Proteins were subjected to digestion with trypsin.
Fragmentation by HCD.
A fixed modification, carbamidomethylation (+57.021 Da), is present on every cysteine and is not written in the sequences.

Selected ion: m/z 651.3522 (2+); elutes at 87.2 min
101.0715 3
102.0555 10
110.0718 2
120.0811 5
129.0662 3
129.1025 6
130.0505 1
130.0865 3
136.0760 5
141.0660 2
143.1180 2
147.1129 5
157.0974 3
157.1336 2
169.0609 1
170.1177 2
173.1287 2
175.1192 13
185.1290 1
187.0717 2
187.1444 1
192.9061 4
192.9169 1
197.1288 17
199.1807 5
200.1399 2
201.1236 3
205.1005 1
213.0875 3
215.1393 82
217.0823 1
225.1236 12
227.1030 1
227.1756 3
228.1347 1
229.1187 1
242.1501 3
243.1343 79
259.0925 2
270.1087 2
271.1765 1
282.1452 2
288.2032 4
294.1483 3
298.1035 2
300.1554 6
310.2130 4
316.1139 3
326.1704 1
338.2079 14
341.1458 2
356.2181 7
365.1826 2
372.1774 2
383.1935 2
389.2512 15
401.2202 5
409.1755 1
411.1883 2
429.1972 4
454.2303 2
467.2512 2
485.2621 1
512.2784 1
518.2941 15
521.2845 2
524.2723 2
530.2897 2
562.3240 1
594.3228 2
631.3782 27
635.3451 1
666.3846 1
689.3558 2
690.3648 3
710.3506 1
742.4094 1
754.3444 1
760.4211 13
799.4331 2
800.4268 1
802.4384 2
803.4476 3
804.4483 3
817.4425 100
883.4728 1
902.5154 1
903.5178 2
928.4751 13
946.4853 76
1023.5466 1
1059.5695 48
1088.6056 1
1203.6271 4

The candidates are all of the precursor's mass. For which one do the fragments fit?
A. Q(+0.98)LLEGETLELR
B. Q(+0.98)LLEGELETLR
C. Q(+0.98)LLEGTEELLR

Selected: B, Q(+0.98)LLEGELETLR. Matches (b and y ions) = 11 for A, 13 for B and 10 for C.

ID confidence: confident, 99%
Labelled peaks: y1 = 175.1192 | y2 = 288.2032 | y3 = 389.2512 | y4 = 518.2941 | y5 = 631.3782 | y6 = 760.4211 | y7 = 817.4425 | y8 = 946.4853 | y9 = 1059.5695 | y9^2+ = 530.2897 | b2 = 243.1343 | b3 = 356.2181 | b4 = 485.2621 | y2-17 = 271.1765 | y6-18 = 742.4094 | y7-18 = 799.4331 | y8-18 = 928.4751 | y9-18^2+ = 521.2845 | b2-18 = 225.1236 | b3-18 = 338.2079 | b4-18 = 467.2512 | b5-18 = 524.2723 | a1 = 102.0555 | a2 = 215.1393 | internal EG-18 = 169.0609 | internal EG = 187.0717 | internal LL-28 = 199.1807 | internal LL = 227.1756 | internal LEG-18 = 282.1452 | internal EGE-18 = 298.1035 | internal LEG = 300.1554 | internal EGE = 316.1139 | internal ELE = 372.1774 | internal LEGE = 429.1972